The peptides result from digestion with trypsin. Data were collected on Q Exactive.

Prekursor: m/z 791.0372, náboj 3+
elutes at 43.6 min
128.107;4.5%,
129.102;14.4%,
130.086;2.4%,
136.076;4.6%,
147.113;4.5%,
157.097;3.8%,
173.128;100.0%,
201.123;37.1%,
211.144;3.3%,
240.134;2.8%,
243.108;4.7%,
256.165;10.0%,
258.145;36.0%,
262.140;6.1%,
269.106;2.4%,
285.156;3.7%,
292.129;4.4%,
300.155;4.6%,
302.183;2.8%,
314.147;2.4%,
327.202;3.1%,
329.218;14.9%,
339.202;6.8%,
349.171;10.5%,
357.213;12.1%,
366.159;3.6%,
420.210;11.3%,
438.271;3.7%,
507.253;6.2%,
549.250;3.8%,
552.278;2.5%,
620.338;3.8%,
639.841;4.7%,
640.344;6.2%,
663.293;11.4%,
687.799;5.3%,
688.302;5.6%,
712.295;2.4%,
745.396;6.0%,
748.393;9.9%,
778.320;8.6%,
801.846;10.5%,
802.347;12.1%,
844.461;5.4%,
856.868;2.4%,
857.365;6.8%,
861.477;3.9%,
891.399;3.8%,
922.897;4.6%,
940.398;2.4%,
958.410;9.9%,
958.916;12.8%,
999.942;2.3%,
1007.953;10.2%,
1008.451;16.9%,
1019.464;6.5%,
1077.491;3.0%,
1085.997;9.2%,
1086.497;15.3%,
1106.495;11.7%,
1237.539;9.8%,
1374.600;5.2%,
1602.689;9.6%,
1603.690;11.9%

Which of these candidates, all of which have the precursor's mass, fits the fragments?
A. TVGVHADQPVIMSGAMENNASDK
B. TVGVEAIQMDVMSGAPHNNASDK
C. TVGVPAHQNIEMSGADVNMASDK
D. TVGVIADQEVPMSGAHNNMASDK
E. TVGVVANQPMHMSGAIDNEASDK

Chosen: E (TVGVVANQPMHMSGAIDNEASDK).

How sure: confident
Peak labels:
173.13 a2
201.12 b2
258.15 b3
1008.45 y19²⁺ M+1
1086.50 y21²⁺ M+1
329.22 a4
129.10 y1-H2O
958.92 y18²⁺ M+1
357.21 b4
802.35 y15²⁺ M+1
1603.69 y15 M+1
1106.50 y11
663.29 y6
420.21 y4
349.17 y3
801.85 y15²⁺
1007.95 y19²⁺
256.17 int VGV
958.41 y18²⁺
1237.54 y12
1602.69 y15
1086.00 y21²⁺
778.32 y7
339.20 b4-H2O
857.37 y16-NH3²⁺
1019.46 y10
262.14 y2
688.30 y13²⁺ M+1
687.80 y13²⁺
1374.60 y13
243.11 int NQ
300.16 int AID
922.90 y17²⁺
147.11 y1
891.40 y8
157.10 int VG
549.25 y5
285.16 int VAN
438.27 b5-H2O
366.16 int PMH
327.20 int GVVA
1077.49 y21-NH3²⁺
240.13 b3-H2O
856.87 y16-H2O²⁺
269.11 int MH
314.15 int ANQ
130.09 y1-NH3